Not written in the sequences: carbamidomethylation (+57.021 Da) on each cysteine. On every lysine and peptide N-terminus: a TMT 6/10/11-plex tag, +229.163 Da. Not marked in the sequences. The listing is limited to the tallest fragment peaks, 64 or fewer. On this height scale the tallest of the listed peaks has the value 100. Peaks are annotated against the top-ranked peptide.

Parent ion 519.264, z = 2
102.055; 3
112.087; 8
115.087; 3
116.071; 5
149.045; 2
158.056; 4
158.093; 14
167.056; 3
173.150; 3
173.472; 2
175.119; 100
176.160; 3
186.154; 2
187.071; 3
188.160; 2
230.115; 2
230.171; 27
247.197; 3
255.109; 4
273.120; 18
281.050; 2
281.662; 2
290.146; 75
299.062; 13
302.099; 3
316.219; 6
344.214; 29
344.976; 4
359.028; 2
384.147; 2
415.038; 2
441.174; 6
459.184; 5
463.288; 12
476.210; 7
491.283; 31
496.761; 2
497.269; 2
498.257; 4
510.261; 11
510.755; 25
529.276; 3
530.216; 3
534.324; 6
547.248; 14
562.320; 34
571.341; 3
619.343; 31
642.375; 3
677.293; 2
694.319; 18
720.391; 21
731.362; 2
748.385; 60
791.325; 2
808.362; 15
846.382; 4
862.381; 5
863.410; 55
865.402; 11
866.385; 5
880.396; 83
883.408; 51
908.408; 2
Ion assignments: 175.12 [y1], 290.15 [y2], 476.21 [y4], 547.25 [y5], 694.32 [y6], 344.21 [b1], 491.28 [b2], 562.32 [b3], 619.34 [b4], 748.39 [b5], 863.41 [b6], 158.09 [y1-NH3], 273.12 [y2-NH3], 459.18 [y4-NH3], 677.29 [y6-NH3], 731.36 [b5-NH3], 846.38 [b6-NH3], 316.22 [a1], 463.29 [a2], 534.32 [a3], 720.39 [a5], 510.26 [precursor-H2O²⁺], 510.76 [precursor-NH3²⁺], 187.07 [GE internal], 302.10 [GED internal], 102.06 [imm. E], 112.09 [imm. R-NH3], 230.17 [tag ion]
Best match: NFAGEDR
Posterior probability: 98%
PTMs: only the fixed ones; Formula: C41[13C]4H69N12[15N]O15; Calculated monoisotopic mass: 1036.5141 Da; Explained intensity: 70%; Bonds covered: 6 of 6; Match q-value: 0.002; From protein: Protein disulfide-isomerase (PDI, O48949); Residues: 232-238; Observed mass: 1036.513 Da; Residues whose order the peaks leave open: none

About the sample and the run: Taxon: Chlamydomonas reinhardtii. Conditions of this sample: material: extracellular vesicles from culture medium. Protease: trypsin. Mass spectrometer: Orbitrap Fusion. Fragmentation method: HCD.